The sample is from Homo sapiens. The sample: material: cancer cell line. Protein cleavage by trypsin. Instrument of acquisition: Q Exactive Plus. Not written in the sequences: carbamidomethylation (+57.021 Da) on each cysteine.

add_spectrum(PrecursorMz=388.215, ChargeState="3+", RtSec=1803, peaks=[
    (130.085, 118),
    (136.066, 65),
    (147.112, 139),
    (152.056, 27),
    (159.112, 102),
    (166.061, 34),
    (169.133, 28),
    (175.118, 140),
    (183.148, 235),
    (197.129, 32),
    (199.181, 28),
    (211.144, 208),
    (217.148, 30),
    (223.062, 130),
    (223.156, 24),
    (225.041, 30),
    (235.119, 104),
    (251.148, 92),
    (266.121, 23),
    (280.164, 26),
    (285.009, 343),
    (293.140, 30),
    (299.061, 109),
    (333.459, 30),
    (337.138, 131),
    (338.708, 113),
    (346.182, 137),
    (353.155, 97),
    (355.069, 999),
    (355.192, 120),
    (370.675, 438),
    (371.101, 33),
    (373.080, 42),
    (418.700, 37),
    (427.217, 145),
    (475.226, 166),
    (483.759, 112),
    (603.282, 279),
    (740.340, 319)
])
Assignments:
- a2, 169.13
- y1, 175.12
- b2, 197.13
- y5-H2O^2, 293.14
- y3, 346.18
- y9^3, 355.19
- y6^2, 370.68
- y7-NH3^2, 418.70
- y7^2, 427.22
- y4, 475.23
- y8^2, 483.76
- y5, 603.28
- y6, 740.34
Call: VPLIHQEGNR
Match probability: 99%
Calculated monoisotopic mass: 1161.6255 Da
Bonds covered: 8 of 9
Species: Homo sapiens
Order taken from the database: G8-N9